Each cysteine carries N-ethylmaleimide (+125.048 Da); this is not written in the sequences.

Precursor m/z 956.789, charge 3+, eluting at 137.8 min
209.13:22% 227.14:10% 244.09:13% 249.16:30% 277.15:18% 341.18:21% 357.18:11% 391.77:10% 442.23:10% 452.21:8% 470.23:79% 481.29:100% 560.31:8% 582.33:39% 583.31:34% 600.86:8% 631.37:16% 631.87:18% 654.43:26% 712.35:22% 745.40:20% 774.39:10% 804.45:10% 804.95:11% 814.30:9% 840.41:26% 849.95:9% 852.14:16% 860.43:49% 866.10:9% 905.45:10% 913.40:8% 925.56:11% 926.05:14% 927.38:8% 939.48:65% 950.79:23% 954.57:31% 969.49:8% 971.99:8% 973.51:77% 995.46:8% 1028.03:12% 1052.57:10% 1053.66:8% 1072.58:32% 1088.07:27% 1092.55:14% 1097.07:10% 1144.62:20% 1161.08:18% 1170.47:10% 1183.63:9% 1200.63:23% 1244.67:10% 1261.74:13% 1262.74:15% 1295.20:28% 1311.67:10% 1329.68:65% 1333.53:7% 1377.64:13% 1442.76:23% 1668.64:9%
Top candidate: no reliable match

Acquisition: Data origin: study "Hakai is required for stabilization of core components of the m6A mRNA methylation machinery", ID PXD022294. This sample is of Drosophila melanogaster origin. Sample conditions: strain: S2R+; material: cells; silac mix: Hakai knockdown (heavy) vs lacZ control knockdown (light), forward. Digest: trypsin. Instrument and fragmentation method: Q Exactive Plus, HCD.